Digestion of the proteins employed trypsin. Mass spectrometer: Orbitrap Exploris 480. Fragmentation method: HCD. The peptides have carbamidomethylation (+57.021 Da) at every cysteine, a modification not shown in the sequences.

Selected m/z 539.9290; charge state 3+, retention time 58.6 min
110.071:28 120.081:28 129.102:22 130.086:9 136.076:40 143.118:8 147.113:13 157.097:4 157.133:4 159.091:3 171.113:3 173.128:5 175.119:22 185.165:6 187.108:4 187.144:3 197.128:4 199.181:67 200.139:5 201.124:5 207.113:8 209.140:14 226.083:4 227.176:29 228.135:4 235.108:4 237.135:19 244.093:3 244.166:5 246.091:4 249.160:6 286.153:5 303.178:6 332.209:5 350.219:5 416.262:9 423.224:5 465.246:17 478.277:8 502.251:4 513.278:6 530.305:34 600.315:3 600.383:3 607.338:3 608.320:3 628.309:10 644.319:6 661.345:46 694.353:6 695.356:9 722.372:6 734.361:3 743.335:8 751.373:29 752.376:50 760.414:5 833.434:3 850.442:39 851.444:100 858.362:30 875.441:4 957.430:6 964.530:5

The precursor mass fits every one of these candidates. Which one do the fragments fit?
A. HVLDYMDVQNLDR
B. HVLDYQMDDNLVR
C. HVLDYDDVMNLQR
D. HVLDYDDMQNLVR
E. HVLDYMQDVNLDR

The peptide is HVLDYDDVMNLQR (C). Totals of matched b and y ions: 5 for A, 5 for B, 14 for C, 9 for D and 5 for E.

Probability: 99%
Annotation:
* 175.119 = y1
* 303.178 = y2
* 416.262 = y3
* 530.305 = y4
* 661.345 = y5
* 760.414 = y6
* 875.441 = y7
* 237.135 = b2
* 350.219 = b3
* 465.246 = b4
* 628.309 = b5
* 743.335 = b6
* 858.362 = b7
* 957.430 = b8
* 286.153 = y2-NH3
* 513.278 = y4-NH3
* 644.319 = y5-NH3
* 332.209 = b3-H2O
* 209.140 = a2
* 600.315 = a5
* 110.071 = immonium H
* 136.076 = immonium Y
Likely interfering peptide: LIVGSEGVFR/2 at m/z 538.81, with b2 227.176, y4 478.277, y6 694.353, y7 751.373, y8 850.442